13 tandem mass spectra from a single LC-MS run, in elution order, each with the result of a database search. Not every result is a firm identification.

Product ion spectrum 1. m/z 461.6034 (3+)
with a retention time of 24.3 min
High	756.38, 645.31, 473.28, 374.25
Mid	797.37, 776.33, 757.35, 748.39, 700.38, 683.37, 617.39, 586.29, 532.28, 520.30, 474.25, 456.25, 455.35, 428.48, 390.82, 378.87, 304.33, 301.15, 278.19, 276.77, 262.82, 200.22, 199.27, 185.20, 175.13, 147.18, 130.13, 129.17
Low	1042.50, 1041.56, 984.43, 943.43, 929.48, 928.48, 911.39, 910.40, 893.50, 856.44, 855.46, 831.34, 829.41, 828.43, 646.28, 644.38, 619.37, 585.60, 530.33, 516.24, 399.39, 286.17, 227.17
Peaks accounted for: 175.13: y1 +R, 374.25: y3 +AQ, 473.28: y4 +V, 586.29: y5 +I, 700.38: y6 +N, 831.34: y7 +M, 928.48: y8 +P, 276.77: b5²⁺, 683.37: b6 +M, 797.37: b7 +N, 399.39: b7²⁺, 910.40: b8 +I, 304.33: b8³⁺, 286.17: y2-NH3, 893.50: b8-NH3, 455.35: b4 or y4-H2O, 532.28: b10-NH3²⁺ or b10-H2O²⁺, 474.25: y4 iso1, 929.48: y8 iso1
Possible sequences:
* KGK(ac)VPMNIVAQR (50%)
* K(ac)GKVPMNIVAQR (35%)
Localization is not certain.

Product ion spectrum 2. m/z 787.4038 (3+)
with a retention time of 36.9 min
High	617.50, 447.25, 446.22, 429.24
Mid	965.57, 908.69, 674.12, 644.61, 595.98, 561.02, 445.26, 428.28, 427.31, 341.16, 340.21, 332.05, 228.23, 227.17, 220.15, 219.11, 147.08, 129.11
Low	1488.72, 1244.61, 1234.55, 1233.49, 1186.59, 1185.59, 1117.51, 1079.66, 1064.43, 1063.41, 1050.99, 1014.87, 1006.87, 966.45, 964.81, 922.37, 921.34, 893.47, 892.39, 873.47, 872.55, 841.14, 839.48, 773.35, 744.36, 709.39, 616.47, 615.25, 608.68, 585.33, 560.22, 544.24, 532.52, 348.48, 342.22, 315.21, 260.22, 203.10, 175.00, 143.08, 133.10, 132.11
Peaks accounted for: 147.08: y1 +K, 260.22: y2 +I, 615.25: y5 +PEE, 744.36: y6 +E, 872.55: y7 +K, 1244.61: y11, 965.57: y17²⁺, 1014.87: y18²⁺ +V, 1079.66: y19²⁺ +E, 203.10: b2 +SD, 332.05: b3 +E, 544.24: b5 +VL, 1488.72: b14, 1050.99: b19²⁺, 129.11: y1-H2O, 585.33: b11-H2O²⁺, 175.00: a2
Possible sequences:
* SDEVLSDRVN(deam)ASTLKEPEEIK (60%)
* SDEVLSDRVNASTLKEPEEIK isolated at M+1 (20%)

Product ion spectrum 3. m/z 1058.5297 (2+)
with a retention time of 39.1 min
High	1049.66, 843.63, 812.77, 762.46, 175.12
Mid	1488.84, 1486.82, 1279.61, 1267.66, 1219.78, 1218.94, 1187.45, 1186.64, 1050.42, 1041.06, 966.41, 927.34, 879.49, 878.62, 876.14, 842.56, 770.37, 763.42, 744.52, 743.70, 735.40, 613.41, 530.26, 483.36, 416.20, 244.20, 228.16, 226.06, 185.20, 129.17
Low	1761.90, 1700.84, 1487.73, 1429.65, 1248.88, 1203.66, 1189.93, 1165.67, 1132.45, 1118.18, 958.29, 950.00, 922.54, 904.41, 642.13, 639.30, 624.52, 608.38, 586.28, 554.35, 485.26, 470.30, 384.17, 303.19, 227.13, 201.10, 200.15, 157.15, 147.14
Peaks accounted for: 175.12: y1 +R, 303.19: y3 +GA, 416.20: y4 +I, 530.26: y5 +N, 470.30: b4, 927.34: b8, 1700.84: b15, 157.15: y1-H2O, 228.16: y2-H2O, 129.17: a1, 770.37: a7, 1429.65: a13, 1049.66: parent-H2O²⁺
Possible sequences:
* RIAEAAWQ(deam)VNESTENIGAR (40%)
* RIAEAAWQVNESTENIGAR isolated at M+1 (10%)
Deamidation and a 13C precursor both add about 1 Da.

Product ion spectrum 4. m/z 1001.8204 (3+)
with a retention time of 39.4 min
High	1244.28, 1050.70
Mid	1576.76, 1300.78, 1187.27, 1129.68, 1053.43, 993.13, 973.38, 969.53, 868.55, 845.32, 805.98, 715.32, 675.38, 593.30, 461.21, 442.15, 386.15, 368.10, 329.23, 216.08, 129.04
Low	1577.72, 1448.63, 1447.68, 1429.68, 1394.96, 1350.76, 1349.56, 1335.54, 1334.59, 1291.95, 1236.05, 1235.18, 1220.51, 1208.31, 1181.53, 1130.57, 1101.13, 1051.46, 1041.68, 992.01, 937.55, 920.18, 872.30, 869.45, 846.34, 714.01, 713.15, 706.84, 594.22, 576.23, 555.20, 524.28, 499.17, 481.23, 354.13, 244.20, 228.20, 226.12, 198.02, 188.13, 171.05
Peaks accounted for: 461.21: y3 +WKK, 576.23: y4 +D, 845.32: y7 +PGD, 973.38: y8 +K, 1050.70: y19²⁺, 1101.13: y20²⁺ +T, 1129.68: y21²⁺ +G, 1187.27: y22²⁺ +N(deam), 1244.28: y23²⁺ +N, 1300.78: y24²⁺ +I, 1394.96: y26²⁺ +ST, 216.08: b2 +NT, 129.04: y1-H2O, 993.13: y18-H2O²⁺, 1041.68: y19-H2O²⁺, 1235.18: y23-H2O²⁺, 198.02: b2-H2O, 386.15: b4-H2O, 499.17: b5-H2O, 188.13: a2, 846.34: y7 iso1
Possible sequences:
* NTSTINN(deam)GTPQQAQSMAATIKPGDDWKK (60%)
* NTSTIN(deam)NGTPQQAQSMAATIKPGDDWKK (15%)
Localization is not certain.

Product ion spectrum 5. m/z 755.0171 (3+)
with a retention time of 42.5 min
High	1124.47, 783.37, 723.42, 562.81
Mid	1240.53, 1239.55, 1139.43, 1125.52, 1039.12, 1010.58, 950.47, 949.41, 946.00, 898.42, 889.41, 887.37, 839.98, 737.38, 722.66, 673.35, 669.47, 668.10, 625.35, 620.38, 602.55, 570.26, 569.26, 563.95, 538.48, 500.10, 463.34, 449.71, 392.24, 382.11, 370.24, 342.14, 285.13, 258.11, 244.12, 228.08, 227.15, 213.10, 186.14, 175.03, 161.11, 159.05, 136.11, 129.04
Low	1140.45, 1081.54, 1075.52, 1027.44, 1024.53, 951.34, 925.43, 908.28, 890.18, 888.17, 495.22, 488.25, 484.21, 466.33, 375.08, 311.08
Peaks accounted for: 783.37: y6, 392.24: y6²⁺, 898.42: y7 +D, 449.71: y7²⁺, 1027.44: y8 +E, 1124.47: y9 +P, 562.81: y9²⁺, 1239.55: y10 +D, 620.38: y10²⁺, 569.26: b4, 370.24: b6²⁺ +VA, 925.43: b7 +W, 463.34: b7²⁺, 1024.53: b8 +V, 1139.43: b9 +D, 570.26: b9²⁺, 949.41: b15²⁺, 129.04: y1-H2O, 285.13: b2 or b4²⁺, 136.11: imm Y, 159.05: imm W, 1125.52: y9 iso1, 1140.45: b9 iso1, 1240.53: y10 iso1
Possible sequences:
* HM(ox)FHVAWVDPEDPYK(fo)GYK (55%)

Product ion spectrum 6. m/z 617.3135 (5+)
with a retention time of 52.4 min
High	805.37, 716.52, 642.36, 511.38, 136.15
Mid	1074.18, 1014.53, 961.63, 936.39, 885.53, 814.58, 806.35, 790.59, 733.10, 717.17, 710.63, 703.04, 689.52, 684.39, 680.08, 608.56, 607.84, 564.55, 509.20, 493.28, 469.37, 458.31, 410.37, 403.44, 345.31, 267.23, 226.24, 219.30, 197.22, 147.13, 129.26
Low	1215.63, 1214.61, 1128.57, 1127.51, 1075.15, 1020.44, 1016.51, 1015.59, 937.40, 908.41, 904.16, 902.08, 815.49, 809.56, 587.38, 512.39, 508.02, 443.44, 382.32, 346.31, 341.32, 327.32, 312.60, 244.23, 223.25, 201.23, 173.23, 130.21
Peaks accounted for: 147.13: y1 +K, 345.31: y3 +PT, 173.23: y3²⁺, 458.31: y4 +L, 587.38: y5 +E, 814.58: y7 +K(fo)A, 885.53: y8 +A, 443.44: y8²⁺, 1014.53: y9 +E, 508.02: y9²⁺, 1127.51: y10 +L, 564.55: y10²⁺, 1214.61: y11 +S, 607.84: y11²⁺, 689.52: y12²⁺ +Y, 733.10: y13²⁺ +S, 790.59: y14²⁺ +D, 904.16: y16²⁺ +QV, 961.63: y17²⁺ +D, 1074.18: y19²⁺ +PK, 716.52: y19³⁺, 410.37: b4, 511.38: b5 +T, 642.36: b6 +M, 805.37: b7 +Y, 403.44: b7²⁺, 936.39: b8 +M, 703.04: b12²⁺, 129.26: y1-H2O, 327.32: y3-H2O, 493.28: b5-H2O, 382.32: a4, 908.41: a8, 136.15: imm Y, 512.39: b5 iso1, 806.35: b7 iso1, 815.49: y7 iso1, 937.40: b8 iso1, 1015.59: y9 iso1, 1128.57: y10 iso1, 1215.63: y11 iso1
Possible sequences:
* GRPVTMYMPKDQVDSYSLEAK(fo)AELPTK (30%)

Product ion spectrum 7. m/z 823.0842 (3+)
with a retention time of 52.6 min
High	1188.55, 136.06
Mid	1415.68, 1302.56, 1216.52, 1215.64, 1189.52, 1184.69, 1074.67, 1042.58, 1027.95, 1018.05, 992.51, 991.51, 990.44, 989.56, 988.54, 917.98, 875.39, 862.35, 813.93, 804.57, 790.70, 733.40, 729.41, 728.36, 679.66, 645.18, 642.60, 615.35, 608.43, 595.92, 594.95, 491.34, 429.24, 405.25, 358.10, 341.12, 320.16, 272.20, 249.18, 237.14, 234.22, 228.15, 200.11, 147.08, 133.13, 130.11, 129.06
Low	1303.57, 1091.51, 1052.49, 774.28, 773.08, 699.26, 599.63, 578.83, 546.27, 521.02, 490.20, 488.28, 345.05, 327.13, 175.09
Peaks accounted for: no assignments
Possible sequences: none found

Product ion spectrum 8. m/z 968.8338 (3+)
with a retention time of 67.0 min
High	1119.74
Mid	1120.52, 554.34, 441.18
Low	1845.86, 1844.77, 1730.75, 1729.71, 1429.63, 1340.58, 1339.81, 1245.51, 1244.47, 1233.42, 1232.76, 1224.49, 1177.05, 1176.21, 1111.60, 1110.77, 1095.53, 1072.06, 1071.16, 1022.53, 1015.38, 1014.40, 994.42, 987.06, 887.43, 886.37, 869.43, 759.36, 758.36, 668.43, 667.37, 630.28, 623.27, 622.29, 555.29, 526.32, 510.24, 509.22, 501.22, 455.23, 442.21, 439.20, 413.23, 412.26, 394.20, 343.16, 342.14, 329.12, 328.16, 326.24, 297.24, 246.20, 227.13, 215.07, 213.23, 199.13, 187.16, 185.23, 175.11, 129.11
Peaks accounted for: 175.11: y1 +R, 501.22: y5, 630.28: y6 +E, 758.36: y7 +Q, 886.37: y8 +Q, 1014.40: y9 +Q, 1244.47: y11 +TE, 1429.63: y13 +GQ, 1729.71: y15 +NW, 1844.77: y16 +N(deam), 1071.16: y19²⁺ +PAK, 1119.74: y20²⁺ +P, 1176.21: y21²⁺ +I, 1339.81: y24²⁺ +DVL, 227.13: b2 +IL, 342.14: b3 +D, 441.18: b4 +V, 554.34: b5 +L, 667.37: b6 +I, 1110.77: y20-H2O²⁺, 199.13: a2, 413.23: a4, 526.32: a5, 442.21: b4 iso1, 555.29: b5 iso1, 668.43: b6 iso1, 759.36: y7 iso1, 887.43: y8 iso1, 1015.38: y9 iso1, 1245.51: y11 iso1, 1730.75: y15 iso1, 1845.86: y16 iso1
Possible sequences:
* ILDVLIPPAKN(deam)NWGQTEQQQEPSAAR (40%)
* ILDVLIPPAKNN(deam)WGQTEQQQEPSAAR (35%)
* ILDVLIPPAKNNWGQTEQQ(deam)QEPSAAR (5%)
* ILDVLIPPAKNNWGQTEQ(deam)QQEPSAAR (5%)
Localization is not certain.

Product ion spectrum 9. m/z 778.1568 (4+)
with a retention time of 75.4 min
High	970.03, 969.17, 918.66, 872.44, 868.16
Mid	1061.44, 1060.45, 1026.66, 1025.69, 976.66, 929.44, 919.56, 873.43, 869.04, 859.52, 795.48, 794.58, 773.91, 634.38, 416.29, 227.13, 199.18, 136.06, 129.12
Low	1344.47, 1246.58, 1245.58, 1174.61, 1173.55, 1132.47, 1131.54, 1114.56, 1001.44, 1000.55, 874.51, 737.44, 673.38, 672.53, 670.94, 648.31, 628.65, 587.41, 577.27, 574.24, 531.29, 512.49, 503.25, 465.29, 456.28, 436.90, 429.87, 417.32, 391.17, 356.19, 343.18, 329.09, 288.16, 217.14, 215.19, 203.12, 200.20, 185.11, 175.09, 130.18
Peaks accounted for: 416.29: y3 +LRK, 531.29: y4 +D, 872.44: y7 +PIM, 436.90: y7²⁺, 1000.55: y8 +K, 1131.54: y9 +M, 1245.58: y10 +N, 737.44: y12²⁺ +EV, 794.58: y13²⁺ +N, 868.16: y14²⁺ +F, 918.66: y15²⁺ +T, 969.17: y16²⁺ +T, 1025.69: y17²⁺ +L, 227.13: b2 +LL, 356.19: b3 +E, 429.87: b8²⁺, 929.44: b9 +A, 465.29: b9²⁺, 1060.45: b10 +M, 1173.55: b11 +L, 587.41: b11²⁺, 129.12: y1-H2O, 1114.56: y9-NH3, 199.18: a2, 773.91: parent-H2O⁴⁺, 417.32: y3 iso1, 873.43: y7 iso1, 1061.44: b10 iso1, 1132.47: y9 iso1, 1174.61: b11 iso1, 1246.58: y10 iso1
Possible sequences:
* LLEAKN(deam)STAMLTTFNEVNMKPIMDLRK (90%)

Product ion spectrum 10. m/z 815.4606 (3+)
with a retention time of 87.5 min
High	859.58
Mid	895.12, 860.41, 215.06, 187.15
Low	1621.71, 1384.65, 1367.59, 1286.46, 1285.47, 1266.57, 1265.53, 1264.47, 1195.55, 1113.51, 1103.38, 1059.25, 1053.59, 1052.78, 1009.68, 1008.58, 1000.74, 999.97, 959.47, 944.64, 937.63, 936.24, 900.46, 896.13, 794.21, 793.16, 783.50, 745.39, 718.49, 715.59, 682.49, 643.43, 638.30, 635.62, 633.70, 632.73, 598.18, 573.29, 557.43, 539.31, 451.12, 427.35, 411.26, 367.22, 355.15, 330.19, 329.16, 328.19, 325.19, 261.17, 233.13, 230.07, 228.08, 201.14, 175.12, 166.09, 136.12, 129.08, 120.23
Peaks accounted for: 175.12: y1 +R, 745.39: y6, 860.41: y7 +D, 959.47: y8 +V, 1195.55: y10 +HV, 1266.57: y11 +A, 1367.59: y12 +T, 859.58: y16²⁺, 895.12: y17²⁺ +A, 944.64: y18²⁺ +V, 1008.58: y19²⁺ +Q, 1059.25: y20²⁺ +T, 215.06: b2 +TL, 328.19: b3 +L, 557.43: b5 +TQ, 793.16: b16²⁺, 411.26: b4-H2O, 638.30: b6-H2O, 187.15: a2
Possible sequences:
* TLLTQVAPPGVTAHVVDVAK(fo)MIR (85%)

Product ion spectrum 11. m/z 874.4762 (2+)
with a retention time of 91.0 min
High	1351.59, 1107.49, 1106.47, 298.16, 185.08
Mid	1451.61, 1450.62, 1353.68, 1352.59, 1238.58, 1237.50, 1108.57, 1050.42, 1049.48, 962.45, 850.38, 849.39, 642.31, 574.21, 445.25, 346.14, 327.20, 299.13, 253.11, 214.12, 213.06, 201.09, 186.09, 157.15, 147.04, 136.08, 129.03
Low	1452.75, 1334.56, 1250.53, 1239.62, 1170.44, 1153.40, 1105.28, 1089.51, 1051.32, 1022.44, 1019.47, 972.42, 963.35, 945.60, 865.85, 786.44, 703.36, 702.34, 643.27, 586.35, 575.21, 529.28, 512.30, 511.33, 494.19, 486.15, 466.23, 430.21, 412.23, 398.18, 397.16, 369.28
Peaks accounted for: 147.04: y1 +K, 346.14: y3 +AQ, 445.25: y4 +V, 574.21: y5 +Q(deam), 702.34: y6 +Q, 849.39: y7 +F, 962.45: y8 +L, 1049.48: y9 +S, 1106.47: y10 +G, 1237.50: y11 +M, 1351.59: y12 +N, 1450.62: y13 +V, 185.08: b2 +IA, 298.16: b3 +I, 397.16: b4 +V, 511.33: b5 +N, 642.31: b6 +M, 786.44: b8 +GS, 129.03: y1-H2O, 1089.51: y10-NH3, 1334.56: y12-NH3, 494.19: b5-NH3, 157.15: a2, 369.28: a4, 643.27: b6 iso1, 963.35: y8 iso1, 1050.42: y9 iso1, 1107.49: y10 iso1, 1238.58: y11 iso1, 1352.59: y12 iso1
Possible sequences:
* IAIVNMGSLFQQ(deam)VAQK (90%)
* IAIVNMGSLFQ(deam)QVAQK (10%)
Localization is not certain.

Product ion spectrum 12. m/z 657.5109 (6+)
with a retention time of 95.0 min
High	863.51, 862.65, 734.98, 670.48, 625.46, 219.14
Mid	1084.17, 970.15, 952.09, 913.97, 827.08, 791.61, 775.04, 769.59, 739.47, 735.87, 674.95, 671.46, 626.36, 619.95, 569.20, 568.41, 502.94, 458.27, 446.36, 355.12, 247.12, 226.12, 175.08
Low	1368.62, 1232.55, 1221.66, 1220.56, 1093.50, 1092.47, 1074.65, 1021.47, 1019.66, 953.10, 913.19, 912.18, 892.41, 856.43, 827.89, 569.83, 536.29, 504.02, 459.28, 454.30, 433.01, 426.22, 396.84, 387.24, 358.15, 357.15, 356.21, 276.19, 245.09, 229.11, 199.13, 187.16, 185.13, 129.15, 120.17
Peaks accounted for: 175.08: y1 +R, 387.24: y3 +VI, 458.27: y4 +A, 619.95: y10²⁺, 670.48: y11²⁺ +T, 734.98: y12²⁺ +E, 791.61: y13²⁺ +L, 970.15: y16²⁺ +IDE, 1019.66: y17²⁺ +V, 1084.17: y18²⁺ +E, 247.12: b4²⁺, 396.84: b6²⁺ +HY, 446.36: b7²⁺ +V, 502.94: b8²⁺ +L, 568.41: b9²⁺ +M, 625.46: b10²⁺ +N, 674.95: b11²⁺ +V, 739.47: b12²⁺ +E, 775.04: b13²⁺ +A, 952.09: b16²⁺ +PQE, 1220.56: y10-H2O, 120.17: imm F, 459.28: y4 iso1
Possible sequences:
* LHK(me3)AHYVLMNVEAPQEVIDELETTFRFNDAVIR (70%)

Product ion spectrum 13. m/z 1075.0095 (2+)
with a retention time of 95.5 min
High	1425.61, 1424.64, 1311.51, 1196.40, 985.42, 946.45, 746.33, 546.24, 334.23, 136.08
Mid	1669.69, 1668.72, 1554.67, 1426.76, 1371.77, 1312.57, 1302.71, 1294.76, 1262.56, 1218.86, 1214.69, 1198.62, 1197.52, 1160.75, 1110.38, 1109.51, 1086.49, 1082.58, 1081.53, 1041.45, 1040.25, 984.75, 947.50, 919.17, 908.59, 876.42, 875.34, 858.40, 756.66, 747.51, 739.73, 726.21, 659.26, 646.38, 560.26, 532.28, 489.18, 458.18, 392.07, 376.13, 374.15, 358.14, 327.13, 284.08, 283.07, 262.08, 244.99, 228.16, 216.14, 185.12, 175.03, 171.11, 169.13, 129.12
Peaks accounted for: 175.03: y1 +R, 262.08: y2 +S, 376.13: y3 +N, 489.18: y4 +L, 546.24: y5 +G, 659.26: y6 +L, 746.33: y7 +S, 875.34: y8 +E, 946.45: y9 +A, 1109.51: y10 +Y, 1196.40: y11 +S, 1311.51: y12 +D, 1424.64: y13 +L, 1668.72: y15 +N(deam)E, 908.59: y16²⁺ +F, 171.11: b2 +VA, 334.23: b3 +Y, 244.99: y2-NH3, 358.14: y3-H2O, 858.40: y8-NH3, 136.08: imm Y, 747.51: y7 iso1, 876.42: y8 iso1, 947.50: y9 iso1, 1110.38: y10 iso1, 1197.52: y11 iso1, 1312.57: y12 iso1, 1669.69: y15 iso1
Possible sequences:
* VAYFN(deam)ELDSYAESLGLNSR (70%)

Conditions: Enzyme used for proteolysis: trypsin. The mass spectrometer used was Orbitrap Fusion, with HCD as the fragmentation method. Fragments were measured at unit resolution, so match them within 0.5 m/z.